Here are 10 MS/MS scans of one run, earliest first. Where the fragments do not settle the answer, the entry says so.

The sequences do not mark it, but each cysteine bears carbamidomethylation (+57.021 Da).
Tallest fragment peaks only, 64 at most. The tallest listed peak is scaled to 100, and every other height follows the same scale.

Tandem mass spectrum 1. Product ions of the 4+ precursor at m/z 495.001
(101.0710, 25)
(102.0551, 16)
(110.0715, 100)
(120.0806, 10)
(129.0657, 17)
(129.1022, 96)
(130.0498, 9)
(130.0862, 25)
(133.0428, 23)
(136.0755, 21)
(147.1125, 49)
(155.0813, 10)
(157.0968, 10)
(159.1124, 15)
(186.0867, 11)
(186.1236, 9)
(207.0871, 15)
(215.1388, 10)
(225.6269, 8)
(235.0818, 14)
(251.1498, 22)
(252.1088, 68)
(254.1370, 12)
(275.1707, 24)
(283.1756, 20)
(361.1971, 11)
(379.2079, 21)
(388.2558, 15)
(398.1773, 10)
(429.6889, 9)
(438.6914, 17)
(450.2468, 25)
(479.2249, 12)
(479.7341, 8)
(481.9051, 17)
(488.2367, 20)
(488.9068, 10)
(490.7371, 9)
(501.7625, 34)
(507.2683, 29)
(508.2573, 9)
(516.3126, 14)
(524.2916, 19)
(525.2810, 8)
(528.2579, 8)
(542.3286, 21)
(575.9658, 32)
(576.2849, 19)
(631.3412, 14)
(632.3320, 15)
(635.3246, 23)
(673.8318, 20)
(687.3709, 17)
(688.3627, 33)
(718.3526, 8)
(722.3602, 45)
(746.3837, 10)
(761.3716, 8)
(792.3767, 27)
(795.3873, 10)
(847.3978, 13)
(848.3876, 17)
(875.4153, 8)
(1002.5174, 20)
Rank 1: HNPGKPGEGTPISSREGEK (good, 90%)
Molecular formula: C82H133N27O30
Matched intensity: 53%
Cleavages seen: 7 of 18
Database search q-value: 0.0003
Species: Homo sapiens
Fragment matches:
y1	147.11
y7	792.38
y9	1002.52
y9 2+	501.76
y13 2+	673.83
y14 2+	722.36
y14 3+	481.91
y17 3+	575.97
b2	252.11
b6	631.34
b7	688.36
b10 2+	488.24
y1-H2O	129.10
y1-NH3	130.09
b2-NH3	235.08
b10-H2O 2+	479.22
b11-NH3 2+	528.26
precursor-NH3 4+	490.74
PG internal	155.08
GK internal	186.12
PGK internal	283.18
Imm-E	102.06
Imm-H	110.07

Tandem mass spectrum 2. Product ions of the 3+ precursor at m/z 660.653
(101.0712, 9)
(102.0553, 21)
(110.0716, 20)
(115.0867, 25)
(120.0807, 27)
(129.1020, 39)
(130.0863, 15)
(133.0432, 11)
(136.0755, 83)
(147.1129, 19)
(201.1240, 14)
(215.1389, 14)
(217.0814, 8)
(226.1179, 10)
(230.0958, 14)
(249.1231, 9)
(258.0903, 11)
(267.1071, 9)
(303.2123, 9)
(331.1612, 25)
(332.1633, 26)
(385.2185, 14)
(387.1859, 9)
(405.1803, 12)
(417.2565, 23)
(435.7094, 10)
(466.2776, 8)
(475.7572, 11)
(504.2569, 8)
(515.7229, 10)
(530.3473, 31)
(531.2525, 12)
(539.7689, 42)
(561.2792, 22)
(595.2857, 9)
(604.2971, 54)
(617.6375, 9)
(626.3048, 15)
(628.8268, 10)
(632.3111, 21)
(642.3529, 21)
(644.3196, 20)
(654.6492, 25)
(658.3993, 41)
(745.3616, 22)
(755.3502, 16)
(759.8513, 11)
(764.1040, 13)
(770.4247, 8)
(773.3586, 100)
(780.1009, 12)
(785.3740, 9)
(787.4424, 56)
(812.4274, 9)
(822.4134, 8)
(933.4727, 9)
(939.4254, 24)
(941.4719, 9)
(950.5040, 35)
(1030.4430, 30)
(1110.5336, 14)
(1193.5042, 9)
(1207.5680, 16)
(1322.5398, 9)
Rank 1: EVRVCEPCYEQLNRK (firm, 99%)
Molecular formula: C82H134N26O27S2
Matched intensity: 63%
Cleavages seen: 11 of 14
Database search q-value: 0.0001
Species: Homo sapiens
Fragment matches:
y1	147.11
y2	303.21
y3	417.26
y5	658.40
y6	787.44
y7	950.50
y7 2+	475.76
y8	1110.53
y9 2+	604.30
y14 3+	617.64
b3	385.22
b5	644.32
b6	773.36
b6 2+	387.19
b7 2+	435.71
b8	1030.44
b8 2+	515.72
b9	1193.50
b10	1322.54
y1-H2O	129.10
y1-NH3	130.09
y7-NH3	933.47
y9-H2O 2+	595.29
b4-H2O	466.28
b5-H2O	626.30
b6-H2O	755.35
a1	102.06
a2	201.12
a6	745.36
precursor-H2O 3+	654.65
PC-CO internal	230.10
PC internal	258.09
Imm-Q	101.07
Imm-C(cam)	133.04
Imm-Y	136.08

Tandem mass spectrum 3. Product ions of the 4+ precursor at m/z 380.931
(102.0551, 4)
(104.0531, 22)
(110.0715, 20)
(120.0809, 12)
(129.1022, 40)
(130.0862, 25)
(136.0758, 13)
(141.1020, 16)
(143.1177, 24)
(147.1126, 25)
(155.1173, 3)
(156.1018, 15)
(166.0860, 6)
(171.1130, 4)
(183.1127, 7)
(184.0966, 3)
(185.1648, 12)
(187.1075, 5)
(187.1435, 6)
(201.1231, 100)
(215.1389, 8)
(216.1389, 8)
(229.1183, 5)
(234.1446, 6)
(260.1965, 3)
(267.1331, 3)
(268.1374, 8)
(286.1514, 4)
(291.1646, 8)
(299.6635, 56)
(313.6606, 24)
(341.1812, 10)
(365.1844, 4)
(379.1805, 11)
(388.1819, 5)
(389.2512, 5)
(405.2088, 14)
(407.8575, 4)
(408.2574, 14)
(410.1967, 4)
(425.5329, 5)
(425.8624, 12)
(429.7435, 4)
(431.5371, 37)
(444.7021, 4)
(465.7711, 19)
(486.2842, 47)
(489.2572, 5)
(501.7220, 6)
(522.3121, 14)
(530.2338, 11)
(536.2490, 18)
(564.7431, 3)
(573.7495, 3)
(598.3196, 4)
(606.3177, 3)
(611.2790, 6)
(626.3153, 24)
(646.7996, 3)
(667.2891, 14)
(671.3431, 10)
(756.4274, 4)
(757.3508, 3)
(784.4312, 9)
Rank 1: DIANRFHMMNGSK (firm, 99%)
Molecular formula: C63H101N21O19S2
Matched intensity: 44%
Cleavages seen: 8 of 12
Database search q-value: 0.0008
Species: Homo sapiens
Fragment matches:
y1	147.11
y2	234.14
y3	291.16
y4	405.21
y5	536.25
y6	667.29
y10 2+	611.28
y10 3+	407.86
y11 2+	646.80
y11 3+	431.54
b2	229.12
y1-H2O	129.10
y1-NH3	130.09
y4-NH3	388.18
a2	201.12
ANRF internal	489.26
Imm-M	104.05
Imm-H	110.07
Imm-F	120.08

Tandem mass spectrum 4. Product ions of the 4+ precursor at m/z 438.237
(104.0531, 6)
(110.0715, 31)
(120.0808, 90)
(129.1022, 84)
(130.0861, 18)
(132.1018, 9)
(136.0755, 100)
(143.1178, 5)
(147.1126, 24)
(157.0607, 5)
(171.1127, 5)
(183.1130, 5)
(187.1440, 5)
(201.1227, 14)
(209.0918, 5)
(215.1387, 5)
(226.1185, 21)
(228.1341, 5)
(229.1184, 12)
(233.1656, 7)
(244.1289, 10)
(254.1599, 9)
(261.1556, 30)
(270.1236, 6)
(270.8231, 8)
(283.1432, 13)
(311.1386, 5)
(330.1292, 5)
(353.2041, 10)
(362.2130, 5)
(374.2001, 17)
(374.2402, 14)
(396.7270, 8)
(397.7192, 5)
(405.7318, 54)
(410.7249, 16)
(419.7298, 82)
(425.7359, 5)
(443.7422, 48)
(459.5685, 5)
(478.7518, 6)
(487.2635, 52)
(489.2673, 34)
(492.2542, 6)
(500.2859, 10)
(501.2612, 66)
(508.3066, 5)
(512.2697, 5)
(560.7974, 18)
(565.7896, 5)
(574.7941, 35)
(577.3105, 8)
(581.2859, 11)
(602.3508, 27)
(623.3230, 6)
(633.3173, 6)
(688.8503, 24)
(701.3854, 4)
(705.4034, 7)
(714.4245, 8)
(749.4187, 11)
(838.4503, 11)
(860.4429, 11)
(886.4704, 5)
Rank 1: SKDRITHYFIDLNK (firm, 99%)
Molecular formula: C79H124N22O23
Matched intensity: 71%
Cleavages seen: 10 of 13
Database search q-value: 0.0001
Species: Homo sapiens
Fragment matches:
y1	147.11
y2	261.16
y3	374.24
y4	489.27
y5	602.35
y6	749.42
y12 3+	512.27
b4	487.26
b6	701.39
b7	838.45
b7 2+	419.73
b8 2+	501.26
b9 2+	574.79
b11 2+	688.85
b11 3+	459.57
y1-H2O	129.10
y1-NH3	130.09
y2-NH3	244.13
b7-H2O 2+	410.72
b8-H2O 2+	492.25
b9-H2O 2+	565.79
IT-CO internal	187.14
ID-CO internal	201.12
IT internal	215.14
LN internal	228.13
ID internal	229.12
YF-CO internal	283.14
YF internal	311.14
Imm-H	110.07
Imm-F	120.08
Imm-Y	136.08

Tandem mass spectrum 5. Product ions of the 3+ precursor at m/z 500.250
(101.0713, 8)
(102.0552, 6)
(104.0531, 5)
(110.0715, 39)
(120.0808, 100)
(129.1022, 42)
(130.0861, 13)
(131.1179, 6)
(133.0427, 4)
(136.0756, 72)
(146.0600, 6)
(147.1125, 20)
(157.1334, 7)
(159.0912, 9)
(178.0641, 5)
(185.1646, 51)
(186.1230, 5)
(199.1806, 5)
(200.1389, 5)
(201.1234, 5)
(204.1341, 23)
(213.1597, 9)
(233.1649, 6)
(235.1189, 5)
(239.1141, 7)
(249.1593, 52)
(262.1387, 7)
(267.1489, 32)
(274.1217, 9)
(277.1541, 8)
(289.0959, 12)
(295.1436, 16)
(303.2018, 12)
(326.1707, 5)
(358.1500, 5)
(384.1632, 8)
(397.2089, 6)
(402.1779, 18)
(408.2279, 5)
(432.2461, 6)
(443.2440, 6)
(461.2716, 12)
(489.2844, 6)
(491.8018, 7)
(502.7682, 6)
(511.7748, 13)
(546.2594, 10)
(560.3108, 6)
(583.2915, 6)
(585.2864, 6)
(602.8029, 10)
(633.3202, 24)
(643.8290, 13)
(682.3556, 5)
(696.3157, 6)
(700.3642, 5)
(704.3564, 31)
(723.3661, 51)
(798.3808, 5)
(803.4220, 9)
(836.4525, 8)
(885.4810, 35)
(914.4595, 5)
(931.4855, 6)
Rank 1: FFLCQVAGDAKDK (firm, 99%)
Molecular formula: C67H103N17O20S
Matched intensity: 40%
Cleavages seen: 9 of 12
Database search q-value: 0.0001
Species: Homo sapiens
Fragment matches:
y1	147.11
y2	262.14
y4	461.27
y6	633.32
y7	704.36
y8	803.42
y9	931.49
y10 2+	546.26
y11 2+	602.80
b2	295.14
b3	408.23
b5	696.32
y1-H2O	129.10
y1-NH3	130.09
y9-NH3	914.46
a2	267.15
LCQ internal	402.18
Imm-Q	101.07
Imm-F	120.08
Imm-C(cam)	133.04

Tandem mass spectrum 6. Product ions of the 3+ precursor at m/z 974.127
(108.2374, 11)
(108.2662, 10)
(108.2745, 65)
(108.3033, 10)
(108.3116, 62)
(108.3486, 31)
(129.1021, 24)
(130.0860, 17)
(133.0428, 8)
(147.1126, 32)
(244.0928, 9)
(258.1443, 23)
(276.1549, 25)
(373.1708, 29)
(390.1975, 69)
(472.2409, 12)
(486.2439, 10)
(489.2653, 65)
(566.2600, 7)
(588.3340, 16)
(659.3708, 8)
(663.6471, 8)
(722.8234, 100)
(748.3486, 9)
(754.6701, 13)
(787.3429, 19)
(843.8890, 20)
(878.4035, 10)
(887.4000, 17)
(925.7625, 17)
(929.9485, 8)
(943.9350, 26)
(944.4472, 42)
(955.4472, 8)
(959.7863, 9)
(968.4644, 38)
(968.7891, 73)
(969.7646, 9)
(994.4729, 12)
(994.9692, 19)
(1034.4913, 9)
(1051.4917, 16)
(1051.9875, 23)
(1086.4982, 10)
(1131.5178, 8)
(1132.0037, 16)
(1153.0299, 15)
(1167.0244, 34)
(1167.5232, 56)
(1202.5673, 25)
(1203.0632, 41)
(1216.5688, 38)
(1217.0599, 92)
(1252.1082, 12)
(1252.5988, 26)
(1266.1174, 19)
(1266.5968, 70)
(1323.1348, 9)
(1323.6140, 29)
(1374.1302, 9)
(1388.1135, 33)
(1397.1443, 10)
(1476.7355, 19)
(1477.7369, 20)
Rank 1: (+42.01)-AGRSMQAARCPTDELSLTNCAVVNEK (firm, 99%)
Molecular formula: C117H198N38O43S3
Matched intensity: 54%
Cleavages seen: 15 of 25
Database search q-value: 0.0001
Species: Homo sapiens
Fragment matches:
y1	147.11
y2	276.15
y3	390.20
y4	489.27
y5	588.33
y6	659.37
y9	1034.49
y13	1476.74
b9 2+	486.24
b10	1131.52
b10 2+	566.26
b13 2+	722.82
b14 2+	787.34
b15 2+	843.89
b16 2+	887.40
b17 2+	943.94
b18 2+	994.47
b19 2+	1051.49
b21 2+	1167.02
b22 2+	1216.57
y1-H2O	129.10
y1-NH3	130.09
y2-H2O	258.14
y3-NH3	373.17
y4-NH3	472.24
b16-H2O 2+	878.40
NE internal	244.09
Imm-C(cam)	133.04
b18 2+ M+1	994.97
b19 2+ M+1	1051.99
b21 2+ M+1	1167.52
b22 2+ M+1	1217.06
y13 M+1	1477.74

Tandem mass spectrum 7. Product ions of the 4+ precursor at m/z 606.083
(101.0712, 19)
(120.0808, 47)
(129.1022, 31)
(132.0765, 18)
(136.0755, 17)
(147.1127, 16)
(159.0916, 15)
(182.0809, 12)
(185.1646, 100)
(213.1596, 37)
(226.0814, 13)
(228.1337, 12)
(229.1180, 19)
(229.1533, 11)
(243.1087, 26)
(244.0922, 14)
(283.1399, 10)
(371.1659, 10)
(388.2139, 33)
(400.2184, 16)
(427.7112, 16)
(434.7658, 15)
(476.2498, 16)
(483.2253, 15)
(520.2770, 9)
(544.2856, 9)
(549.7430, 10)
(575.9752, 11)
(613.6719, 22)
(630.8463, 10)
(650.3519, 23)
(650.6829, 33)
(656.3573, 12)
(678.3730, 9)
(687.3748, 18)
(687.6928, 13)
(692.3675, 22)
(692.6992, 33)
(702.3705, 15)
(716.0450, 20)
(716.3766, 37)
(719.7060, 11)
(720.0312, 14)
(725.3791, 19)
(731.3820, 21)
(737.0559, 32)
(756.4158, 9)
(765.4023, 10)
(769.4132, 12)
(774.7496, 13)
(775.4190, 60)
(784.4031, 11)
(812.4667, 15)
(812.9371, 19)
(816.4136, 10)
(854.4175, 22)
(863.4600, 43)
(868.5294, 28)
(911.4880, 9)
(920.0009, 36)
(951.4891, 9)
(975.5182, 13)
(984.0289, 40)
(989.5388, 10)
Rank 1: VLNQQLTNHIRDTLPNFRNK (firm, 99%)
Molecular formula: C105H173N35O31
Matched intensity: 51%
Cleavages seen: 11 of 19
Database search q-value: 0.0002
Species: Homo sapiens
Fragment matches:
y1	147.11
y5	678.37
y6	775.42
y6 2+	388.21
y10 2+	630.85
y13 2+	812.94
y14 2+	863.46
y14 3+	575.98
y15 2+	920.00
y15 3+	613.67
y16 2+	984.03
y16 3+	656.36
y18 3+	737.06
y19 3+	774.75
b2	213.16
b8	911.49
y1-H2O	129.10
y9-NH3 2+	544.29
y16-NH3 2+	975.52
a2	185.16
LN internal	228.13
NQ internal	243.11
NQQ internal	371.17
Imm-Q	101.07
Imm-F	120.08

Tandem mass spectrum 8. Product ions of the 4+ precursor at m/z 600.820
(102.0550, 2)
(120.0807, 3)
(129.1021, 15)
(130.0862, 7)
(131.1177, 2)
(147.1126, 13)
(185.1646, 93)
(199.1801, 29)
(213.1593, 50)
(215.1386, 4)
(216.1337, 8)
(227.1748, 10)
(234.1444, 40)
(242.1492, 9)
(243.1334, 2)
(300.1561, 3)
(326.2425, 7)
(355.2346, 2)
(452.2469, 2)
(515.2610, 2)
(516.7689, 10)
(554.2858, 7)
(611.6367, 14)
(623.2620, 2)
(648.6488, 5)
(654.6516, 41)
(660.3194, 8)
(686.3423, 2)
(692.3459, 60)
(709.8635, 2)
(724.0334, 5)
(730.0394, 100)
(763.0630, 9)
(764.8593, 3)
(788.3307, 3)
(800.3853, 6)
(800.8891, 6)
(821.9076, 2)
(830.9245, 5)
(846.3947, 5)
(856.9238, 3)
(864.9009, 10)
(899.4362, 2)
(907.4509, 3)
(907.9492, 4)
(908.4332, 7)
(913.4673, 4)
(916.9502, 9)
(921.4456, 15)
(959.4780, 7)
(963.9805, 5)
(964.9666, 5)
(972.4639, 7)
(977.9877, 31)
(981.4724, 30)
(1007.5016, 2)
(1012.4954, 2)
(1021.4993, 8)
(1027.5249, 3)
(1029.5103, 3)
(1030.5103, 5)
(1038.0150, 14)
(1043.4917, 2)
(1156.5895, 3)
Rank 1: LVIIEGDLERTEERAELAESK (firm, 99%)
Molecular formula: C102H174N28O38
Matched intensity: 77%
Cleavages seen: 11 of 20
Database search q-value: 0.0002
Species: Homo sapiens
Fragment matches:
y1	147.11
y2	234.14
y8 2+	452.25
y9 2+	516.77
y12 2+	709.86
y14 2+	830.92
y14 3+	554.29
y16 2+	916.95
y16 3+	611.64
y17 2+	981.47
y17 3+	654.65
y18 2+	1038.02
y18 3+	692.35
y19 3+	730.04
y20 3+	763.06
b2	213.16
b3	326.24
y1-H2O	129.10
y1-NH3	130.09
y2-H2O	216.13
y16-H2O 2+	907.95
y16-NH3 2+	908.43
y17-H2O 2+	972.46
y18-NH3 2+	1029.51
a2	185.16
II-CO internal	199.18
IE-CO internal	215.14
II internal	227.17
IE internal	243.13
IEG internal	300.16
Imm-E	102.06

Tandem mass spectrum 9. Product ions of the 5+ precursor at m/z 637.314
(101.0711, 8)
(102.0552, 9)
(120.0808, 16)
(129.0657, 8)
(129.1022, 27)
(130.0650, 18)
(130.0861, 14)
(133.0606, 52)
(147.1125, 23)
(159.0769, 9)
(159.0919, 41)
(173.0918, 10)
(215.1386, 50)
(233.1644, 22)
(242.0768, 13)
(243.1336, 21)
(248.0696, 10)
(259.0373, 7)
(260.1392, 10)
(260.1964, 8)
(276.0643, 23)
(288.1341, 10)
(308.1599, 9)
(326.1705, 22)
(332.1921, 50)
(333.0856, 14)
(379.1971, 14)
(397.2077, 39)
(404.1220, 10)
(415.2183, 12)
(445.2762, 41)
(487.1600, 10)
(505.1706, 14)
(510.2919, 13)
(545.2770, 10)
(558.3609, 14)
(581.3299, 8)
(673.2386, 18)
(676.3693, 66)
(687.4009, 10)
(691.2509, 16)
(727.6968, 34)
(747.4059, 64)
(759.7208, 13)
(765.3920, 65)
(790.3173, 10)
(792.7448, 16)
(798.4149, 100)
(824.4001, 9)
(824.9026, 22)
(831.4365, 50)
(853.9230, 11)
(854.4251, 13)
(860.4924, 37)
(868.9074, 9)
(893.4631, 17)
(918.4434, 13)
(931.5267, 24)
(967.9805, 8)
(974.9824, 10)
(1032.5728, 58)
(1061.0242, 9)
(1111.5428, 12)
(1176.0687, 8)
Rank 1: DCGATWVVLGHSERRHVFGESDELIGQK (good, 90%)
Molecular formula: C137H212N42O44S
Matched intensity: 53%
Cleavages seen: 13 of 27
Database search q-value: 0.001
Species: Homo sapiens
Fragment matches:
y1	147.11
y3	332.19
y4	445.28
y5	558.36
y6	687.40
y19 3+	727.70
y20 3+	765.39
y21 3+	798.41
y22 3+	831.44
y23 3+	893.46
b2	276.06
b3	333.09
b4	404.12
b5	505.17
b6	691.25
b7	790.32
y1-H2O	129.10
y1-NH3	130.09
b5-H2O	487.16
b6-H2O	673.24
a2	248.07
GA internal	129.07
AT internal	173.09
EL-CO internal	215.14
EL internal	243.13
TW-CO internal	260.14
TW internal	288.13
Imm-Q	101.07
Imm-E	102.06
Imm-F	120.08
Imm-W	159.09

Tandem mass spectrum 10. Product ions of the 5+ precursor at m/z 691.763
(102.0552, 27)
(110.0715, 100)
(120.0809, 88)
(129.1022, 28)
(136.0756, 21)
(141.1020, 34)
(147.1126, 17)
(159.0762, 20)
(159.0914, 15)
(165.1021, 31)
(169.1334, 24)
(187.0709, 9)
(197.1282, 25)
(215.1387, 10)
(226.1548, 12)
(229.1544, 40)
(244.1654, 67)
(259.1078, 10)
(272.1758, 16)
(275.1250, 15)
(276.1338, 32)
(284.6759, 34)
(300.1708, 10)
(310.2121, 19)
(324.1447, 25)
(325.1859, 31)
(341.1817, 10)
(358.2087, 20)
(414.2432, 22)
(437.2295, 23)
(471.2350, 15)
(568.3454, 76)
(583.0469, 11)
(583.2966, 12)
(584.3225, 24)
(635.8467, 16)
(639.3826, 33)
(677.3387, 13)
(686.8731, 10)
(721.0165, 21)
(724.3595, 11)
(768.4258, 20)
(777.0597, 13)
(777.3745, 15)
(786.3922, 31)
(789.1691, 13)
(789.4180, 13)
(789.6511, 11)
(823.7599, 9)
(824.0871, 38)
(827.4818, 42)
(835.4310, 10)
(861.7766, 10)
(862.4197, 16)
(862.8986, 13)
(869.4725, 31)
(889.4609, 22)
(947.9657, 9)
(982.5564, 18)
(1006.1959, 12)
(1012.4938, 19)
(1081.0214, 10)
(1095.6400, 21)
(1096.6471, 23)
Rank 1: IWHHTFYNELRVAPEEHPVLLTEATLNPK (tentative, 60%)
Fragment matches:
y1	147.11
y2	244.17
y3	358.21
b2	300.17
b3	437.23
b20 3+	823.76
y1-H2O	129.10
y2-H2O	226.15
y3-NH3	341.18
y12-H2O 2+	639.38
a2	272.18
PVL internal	310.21
LNP internal	325.19
Imm-E	102.06
Imm-H	110.07
Imm-F	120.08
Imm-Y	136.08
Imm-W	159.09

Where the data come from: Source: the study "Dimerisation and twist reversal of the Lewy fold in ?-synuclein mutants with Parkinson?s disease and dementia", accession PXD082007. Material from Homo sapiens was analysed. Sample conditions: material: brain; extract: sarkosyl-insoluble fraction; method: label-free LC-MS/MS, Q Exactive Plus. Protease: trypsin. The fragments were produced by HCD.